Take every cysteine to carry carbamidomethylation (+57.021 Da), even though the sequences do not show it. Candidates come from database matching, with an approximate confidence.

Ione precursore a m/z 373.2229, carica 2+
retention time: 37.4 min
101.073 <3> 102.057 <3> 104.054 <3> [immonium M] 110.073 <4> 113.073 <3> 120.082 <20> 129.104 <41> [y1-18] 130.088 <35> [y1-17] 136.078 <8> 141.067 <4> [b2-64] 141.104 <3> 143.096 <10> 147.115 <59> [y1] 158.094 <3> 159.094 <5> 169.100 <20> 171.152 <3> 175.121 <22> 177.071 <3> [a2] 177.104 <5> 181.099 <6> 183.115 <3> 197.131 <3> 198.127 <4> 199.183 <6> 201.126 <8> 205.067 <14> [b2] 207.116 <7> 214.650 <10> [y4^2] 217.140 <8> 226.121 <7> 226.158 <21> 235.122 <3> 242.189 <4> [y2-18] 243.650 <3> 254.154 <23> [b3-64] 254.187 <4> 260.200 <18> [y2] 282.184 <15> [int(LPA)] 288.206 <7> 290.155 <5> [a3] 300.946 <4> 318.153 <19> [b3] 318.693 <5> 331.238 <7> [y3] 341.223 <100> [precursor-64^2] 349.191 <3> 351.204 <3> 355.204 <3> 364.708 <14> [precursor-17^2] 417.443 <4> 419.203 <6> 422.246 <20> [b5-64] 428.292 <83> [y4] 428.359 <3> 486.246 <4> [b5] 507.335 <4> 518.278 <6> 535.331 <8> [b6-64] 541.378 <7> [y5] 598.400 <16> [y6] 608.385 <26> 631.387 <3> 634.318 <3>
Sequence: M(ox)GLPAIK (0.99)
PTMs: oxidation on M1
Molecular formula: C33H60N8O9S
Precursor mass error: +14.5 ppm
Matched intensity: 65%
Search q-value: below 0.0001
Source protein: DNA polymerase I (polA, A0AAW8R8W9)
Precursor neutral mass: 744.431 Da
Order not shown by the fragments: none

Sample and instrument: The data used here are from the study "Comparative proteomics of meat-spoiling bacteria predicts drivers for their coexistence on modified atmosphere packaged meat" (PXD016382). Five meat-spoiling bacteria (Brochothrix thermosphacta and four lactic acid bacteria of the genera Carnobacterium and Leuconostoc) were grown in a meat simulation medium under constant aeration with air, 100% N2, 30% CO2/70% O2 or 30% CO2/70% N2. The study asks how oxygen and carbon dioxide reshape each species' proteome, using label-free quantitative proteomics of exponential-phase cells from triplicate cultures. The peptides come from proteins digested with trypsin. Mass spectrometer: Q Exactive HF-X. Fragmentation method: HCD.